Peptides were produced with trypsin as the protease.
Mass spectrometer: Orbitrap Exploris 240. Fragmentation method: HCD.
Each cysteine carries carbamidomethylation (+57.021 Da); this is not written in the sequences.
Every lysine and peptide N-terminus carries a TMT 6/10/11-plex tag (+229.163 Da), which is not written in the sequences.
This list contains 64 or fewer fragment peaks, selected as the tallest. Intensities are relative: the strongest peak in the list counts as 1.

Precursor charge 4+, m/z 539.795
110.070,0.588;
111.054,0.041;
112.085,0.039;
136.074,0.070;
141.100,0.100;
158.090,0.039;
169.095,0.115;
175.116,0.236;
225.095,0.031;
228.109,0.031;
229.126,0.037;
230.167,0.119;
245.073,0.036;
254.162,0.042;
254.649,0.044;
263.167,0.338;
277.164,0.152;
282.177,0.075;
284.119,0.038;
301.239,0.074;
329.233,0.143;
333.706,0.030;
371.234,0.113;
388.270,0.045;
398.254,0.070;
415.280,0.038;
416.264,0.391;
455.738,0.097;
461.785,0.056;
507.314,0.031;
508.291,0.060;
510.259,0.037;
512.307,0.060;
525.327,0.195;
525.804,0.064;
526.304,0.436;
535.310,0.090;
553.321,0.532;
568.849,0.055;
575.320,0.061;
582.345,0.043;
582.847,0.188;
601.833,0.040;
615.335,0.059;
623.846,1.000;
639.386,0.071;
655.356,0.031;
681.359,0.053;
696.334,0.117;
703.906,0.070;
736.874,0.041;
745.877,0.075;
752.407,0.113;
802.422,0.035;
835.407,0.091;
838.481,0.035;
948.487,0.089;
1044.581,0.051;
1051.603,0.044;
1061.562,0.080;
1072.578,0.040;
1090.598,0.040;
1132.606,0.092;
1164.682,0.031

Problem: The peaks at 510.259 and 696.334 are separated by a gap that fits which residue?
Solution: With a residue mass of 186.079, tryptophan (W) matches the gap of 186.075.

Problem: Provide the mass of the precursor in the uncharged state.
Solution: Using (m/z − 1.00728) × 4, the mass is 2155.151 Da.

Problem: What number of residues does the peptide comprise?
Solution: Length: 16 residues.

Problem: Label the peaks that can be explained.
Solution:
ion	m/z
imm(H)	110.070
imm(R-NH3)	112.085
imm(Y)	136.074
int PA-CO	141.100
y1-NH3	158.090
int PA	169.095
y1	175.116
int SH	225.095
y2-NH3	229.126
tag ion	230.167
int ED	245.073
b3++	277.164
int PAL	282.177
int DPA	284.119
a1	301.239
b1	329.233
b4++	333.706
a2	388.270
b2-H2O	398.254
b2	416.264
b6++	455.738
y4	510.259
a3	525.327
b3-H2O	535.310
b3	553.321
y9++	575.320
y10-NH3++	615.335
y10++	623.846
y11++	681.359
y5	696.334
y12-H2O++	736.874
y12++	745.877
y13++	802.422
y6-NH3	835.407
y7-NH3	948.487
y9-NH3	1132.606

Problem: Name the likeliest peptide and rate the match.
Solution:
* VSHIEDPALIRWTYAR, 99%

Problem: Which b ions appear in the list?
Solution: b1, b2, b3, b4 and b6.

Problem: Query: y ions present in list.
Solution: y1, y4, y5, y9, y10, y11, y12 and y13.

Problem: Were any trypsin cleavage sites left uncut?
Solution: Yes, 1: after R11.